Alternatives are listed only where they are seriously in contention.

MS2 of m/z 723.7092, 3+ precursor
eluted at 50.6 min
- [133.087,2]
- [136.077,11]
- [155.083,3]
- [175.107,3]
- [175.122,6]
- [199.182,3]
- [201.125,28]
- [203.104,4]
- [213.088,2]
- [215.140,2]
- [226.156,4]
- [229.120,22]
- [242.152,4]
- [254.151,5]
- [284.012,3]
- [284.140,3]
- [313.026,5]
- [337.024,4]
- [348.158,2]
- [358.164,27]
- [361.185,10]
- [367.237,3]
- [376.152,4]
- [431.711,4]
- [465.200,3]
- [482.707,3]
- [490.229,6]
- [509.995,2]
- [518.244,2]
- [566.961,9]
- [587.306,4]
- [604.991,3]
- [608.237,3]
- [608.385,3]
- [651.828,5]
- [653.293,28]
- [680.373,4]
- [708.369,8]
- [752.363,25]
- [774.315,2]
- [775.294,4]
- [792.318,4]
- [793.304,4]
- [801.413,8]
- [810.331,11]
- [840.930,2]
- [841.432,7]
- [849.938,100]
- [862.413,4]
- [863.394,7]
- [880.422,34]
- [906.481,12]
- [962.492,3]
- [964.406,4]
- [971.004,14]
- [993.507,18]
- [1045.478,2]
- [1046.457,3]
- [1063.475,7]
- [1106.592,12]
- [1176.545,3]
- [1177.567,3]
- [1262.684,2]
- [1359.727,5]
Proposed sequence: DLELPWLEQQGPASHHRR (90%)
Mass error: +8.4 ppm | Matched intensity: 46% | Backbone bonds with an ion: 8 of 17 | Protein's organism: Homo sapiens | Observed mass: 2168.106 Da | Residues whose order the peaks leave open: D1-L2, Q9-R17
Peak assignments:
- [133.087,2] ?
- [136.077,11] ?
- [155.083,3] GP internal
- [175.107,3] ?
- [175.122,6] y1+
- [199.182,3] ?
- [201.125,28] a2+
- [203.104,4] ?
- [213.088,2] ?
- [215.140,2] ?
- [226.156,4] ?
- [229.120,22] b2+
- [242.152,4] ?
- [254.151,5] ?
- [284.012,3] ?
- [284.140,3] PW internal
- [313.026,5] ?
- [337.024,4] ?
- [348.158,2] ?
- [358.164,27] b3+
- [361.185,10] ?
- [367.237,3] ?
- [376.152,4] ?
- [431.711,4] ?
- [465.200,3] ?
- [482.707,3] ?
- [490.229,6] ?
- [509.995,2] ?
- [518.244,2] ?
- [566.961,9] ?
- [587.306,4] y10++
- [604.991,3] ?
- [608.237,3] ?
- [608.385,3] ?
- [651.828,5] y11++
- [653.293,28] ?
- [680.373,4] ?
- [708.369,8] y12++
- [752.363,25] ?
- [774.315,2] ?
- [775.294,4] ?
- [792.318,4] ?
- [793.304,4] ?
- [801.413,8] y13++
- [810.331,11] ?
- [840.930,2] y14-H2O++
- [841.432,7] y14-NH3++
- [849.938,100] y14++
- [862.413,4] ?
- [863.394,7] ?
- [880.422,34] ?
- [906.481,12] y15++
- [962.492,3] y16-NH3++
- [964.406,4] ?
- [971.004,14] y16++
- [993.507,18] ?
- [1045.478,2] ?
- [1046.457,3] ?
- [1063.475,7] ?
- [1106.592,12] ?
- [1176.545,3] ?
- [1177.567,3] ?
- [1262.684,2] ?
- [1359.727,5] ?

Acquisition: In terms of species, the sample is from Homo sapiens. Protease used: trypsin. Method used for fragmentation: HCD.